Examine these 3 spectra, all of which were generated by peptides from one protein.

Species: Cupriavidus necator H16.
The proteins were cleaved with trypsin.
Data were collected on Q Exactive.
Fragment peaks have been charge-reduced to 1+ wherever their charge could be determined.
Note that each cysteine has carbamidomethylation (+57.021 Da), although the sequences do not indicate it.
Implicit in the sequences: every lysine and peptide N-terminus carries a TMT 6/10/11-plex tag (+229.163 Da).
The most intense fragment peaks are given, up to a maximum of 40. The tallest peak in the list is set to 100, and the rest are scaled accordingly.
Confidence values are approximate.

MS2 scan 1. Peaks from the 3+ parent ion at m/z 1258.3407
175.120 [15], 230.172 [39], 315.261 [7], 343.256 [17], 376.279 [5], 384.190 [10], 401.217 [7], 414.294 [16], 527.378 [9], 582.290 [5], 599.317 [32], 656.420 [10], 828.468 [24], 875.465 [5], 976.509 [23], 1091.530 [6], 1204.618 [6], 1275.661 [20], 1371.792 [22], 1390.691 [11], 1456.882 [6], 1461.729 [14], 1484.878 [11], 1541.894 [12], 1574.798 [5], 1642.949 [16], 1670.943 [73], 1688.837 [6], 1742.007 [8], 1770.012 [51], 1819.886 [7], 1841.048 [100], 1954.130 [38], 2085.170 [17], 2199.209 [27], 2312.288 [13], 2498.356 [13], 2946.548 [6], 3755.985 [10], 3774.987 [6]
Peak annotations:
175.120 y1
230.172 cleaved tag
315.261 a1
343.256 b1
384.190 y3-NH3
401.217 y3
414.294 b2
527.378 b3
582.290 y5-NH3
599.317 y5
656.420 b4
828.468 b6
875.465 y7
976.509 y8
1091.530 y9
1204.618 y10
1275.661 y11
1371.792 b9
1390.691 y12
1456.882 a10
1461.729 y13
1484.878 b10
1541.894 b11
1574.798 y14
1642.949 a12
1670.943 b12
1688.837 y15
1742.007 a13
1770.012 b13
1819.886 y16
1841.048 b14
1954.130 b15
2085.170 b16
2199.209 b17
2312.288 b18
2498.356 b20
Sequence: LALEGDKGELGEVAIMNLADALDTYIPTPER [0.99]

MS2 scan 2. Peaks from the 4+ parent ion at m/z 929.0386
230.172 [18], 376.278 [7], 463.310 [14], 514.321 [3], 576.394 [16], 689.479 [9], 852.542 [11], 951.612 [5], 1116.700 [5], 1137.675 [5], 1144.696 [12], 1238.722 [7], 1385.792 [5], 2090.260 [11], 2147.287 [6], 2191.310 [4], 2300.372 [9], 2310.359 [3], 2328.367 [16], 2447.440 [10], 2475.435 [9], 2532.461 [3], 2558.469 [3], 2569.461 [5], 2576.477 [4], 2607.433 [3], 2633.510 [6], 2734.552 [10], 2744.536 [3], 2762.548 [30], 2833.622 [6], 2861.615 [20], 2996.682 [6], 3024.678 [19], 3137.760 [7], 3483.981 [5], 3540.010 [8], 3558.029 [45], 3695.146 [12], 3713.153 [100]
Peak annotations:
230.172 cleaved tag
376.278 y1
463.310 y2
514.321 b3
576.394 y3
689.479 y4
852.542 y5
951.612 y6
1116.700 a6
1137.675 y8
1144.696 b6
1238.722 y9
1385.792 b9
2090.260 b13
2191.310 b14
2300.372 a15
2310.359 b15-H2O
2328.367 b15
2447.440 a16
2475.435 b16
2558.469 b17-H2O
2569.461 y19
2576.477 b17
2633.510 b18
2734.552 a19
2744.536 b19-H2O
2762.548 b19
2833.622 a20
2861.615 b20
2996.682 a21
3024.678 b21
3137.760 b22
3713.153 p
Sequence: GQVLCKPGSIKPHTHFTGEVYILSK [0.99]

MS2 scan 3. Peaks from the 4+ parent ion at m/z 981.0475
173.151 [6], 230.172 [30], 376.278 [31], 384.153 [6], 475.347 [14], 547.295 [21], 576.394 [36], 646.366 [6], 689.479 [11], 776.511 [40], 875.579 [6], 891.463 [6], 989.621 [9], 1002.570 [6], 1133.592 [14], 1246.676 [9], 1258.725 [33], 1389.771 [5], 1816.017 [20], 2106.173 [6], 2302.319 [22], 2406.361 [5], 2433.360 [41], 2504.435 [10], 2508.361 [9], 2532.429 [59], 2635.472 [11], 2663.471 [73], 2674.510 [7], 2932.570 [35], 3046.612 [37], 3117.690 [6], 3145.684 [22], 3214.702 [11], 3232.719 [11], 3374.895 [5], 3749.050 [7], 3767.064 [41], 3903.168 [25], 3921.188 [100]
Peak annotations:
230.172 cleaved tag
376.278 y1
384.153 int PGDN
475.347 y2
547.295 b3
576.394 y3
646.366 b4
689.479 y4
776.511 y5
875.579 y6
891.463 b7
989.621 y7
1133.592 b9
1246.676 b10
1258.725 y10
1389.771 y11
1816.017 b13
2106.173 y15
2302.319 b15
2433.360 b16
2504.435 a17
2532.429 b17
2635.472 a18
2663.471 b18
2932.570 b21
3046.612 b22
3117.690 a23
3145.684 b23
3214.702 b24-H2O
3232.719 b24
3374.895 y25
3921.188 p
Sequence: TTDVTGSIELPKDKEMVMPGDNVSITVK [0.99]

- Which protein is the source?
  Elongation factor Tu (tuf1, Q0K5Z9).

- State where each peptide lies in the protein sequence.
  LALEGDKGELGEVAIMNLADALDTYIPTPER (177-207), GQVLCKPGSIKPHTHFTGEVYILSK (292-316), TTDVTGSIELPKDKEMVMPGDNVSITVK (337-364).

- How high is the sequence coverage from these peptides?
  The protein has 396 residues and they cover 84 of them (21%).